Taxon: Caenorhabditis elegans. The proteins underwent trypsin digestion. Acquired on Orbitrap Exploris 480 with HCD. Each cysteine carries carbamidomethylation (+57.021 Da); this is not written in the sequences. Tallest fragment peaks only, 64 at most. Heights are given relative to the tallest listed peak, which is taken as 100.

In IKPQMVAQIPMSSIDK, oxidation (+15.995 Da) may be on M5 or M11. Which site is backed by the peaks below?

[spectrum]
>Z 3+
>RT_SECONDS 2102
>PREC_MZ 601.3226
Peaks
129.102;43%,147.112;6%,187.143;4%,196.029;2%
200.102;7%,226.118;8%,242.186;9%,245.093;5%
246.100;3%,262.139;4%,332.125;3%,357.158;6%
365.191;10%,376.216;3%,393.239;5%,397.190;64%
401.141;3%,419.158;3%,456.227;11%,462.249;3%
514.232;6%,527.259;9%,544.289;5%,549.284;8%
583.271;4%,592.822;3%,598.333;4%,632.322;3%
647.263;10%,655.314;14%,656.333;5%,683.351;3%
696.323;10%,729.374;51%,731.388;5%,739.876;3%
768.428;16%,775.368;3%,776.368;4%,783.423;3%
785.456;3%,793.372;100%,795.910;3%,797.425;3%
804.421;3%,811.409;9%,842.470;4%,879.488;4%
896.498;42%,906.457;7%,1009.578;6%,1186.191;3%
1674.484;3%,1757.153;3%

Result: site M11, IKPQMVAQIPM(ox)SSIDK. M11 fits y7++ at 397.190, y7 at 793.372 and b8 at 896.498; the alternative, M5, fails to.

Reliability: 0.99
Ion assignments:
mz,ion
129.102,y1-H2O
147.112,y1
200.102,internal AQ
226.118,internal PQ
242.186,b2
245.093,internal PM(ox)
262.139,y2
332.125,internal PM(ox)S
357.158,internal PQM
365.191,y7-CH4SO++
376.216,b7-NH3++
397.190,y7++
419.158,internal PM(ox)SS
456.227,internal PQMV
462.249,y4
527.259,internal PQMVA
549.284,y5
598.333,b5
632.322,y6-CH4SO
647.263,internal PM(ox)SSID
696.323,y6
729.374,y7-CH4SO
768.428,b7
775.368,y7-H2O
793.372,y7
896.498,b8
906.457,y8
1009.578,b9